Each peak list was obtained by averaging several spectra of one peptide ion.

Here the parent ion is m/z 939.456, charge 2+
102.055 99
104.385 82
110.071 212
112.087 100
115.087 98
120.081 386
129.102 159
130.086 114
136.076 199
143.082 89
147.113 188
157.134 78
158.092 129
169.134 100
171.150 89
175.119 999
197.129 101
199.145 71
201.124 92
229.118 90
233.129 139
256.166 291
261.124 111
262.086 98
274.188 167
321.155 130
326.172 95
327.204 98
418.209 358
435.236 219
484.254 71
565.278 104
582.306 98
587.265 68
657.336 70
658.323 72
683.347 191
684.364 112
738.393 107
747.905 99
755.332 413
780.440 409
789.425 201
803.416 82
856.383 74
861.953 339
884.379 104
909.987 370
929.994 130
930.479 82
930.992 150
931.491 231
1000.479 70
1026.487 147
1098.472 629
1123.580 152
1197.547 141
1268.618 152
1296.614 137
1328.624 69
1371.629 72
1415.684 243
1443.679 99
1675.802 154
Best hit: AAIAYGADEVDVVFPYR and a sodium ion in place of a proton (+21.982 Da), position not fixed by the fragments [confident]
Protein's organism: Escherichia coli
Interpreted peaks:
y1 175.119
y3 435.236
y4 582.306
y6 780.440
y9 1123.580
b2 143.082
b3 256.166
b4 327.204
b8 755.332
b9 884.379
b11 1098.472
b12 1197.547
b13 1296.614
b14 1443.679
y1-NH3 158.092
y2-NH3 321.155
y3-NH3 418.209
y4-NH3 565.278
y12-NH3 1371.629
a2 115.087
a9 856.383
a13 1268.618
a14 1415.684
int(VV-CO) 171.150
int(VV) 199.145
int(EV-CO) 201.124
int(EV) 229.118
int(PY-CO) 233.129
int(PY) 261.124
imm(E) 102.055
imm(R-NH3) 112.087
imm(F) 120.081
imm(Y) 136.076

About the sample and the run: Sample source (organism): Escherichia coli. Fragmentation mode: HCD.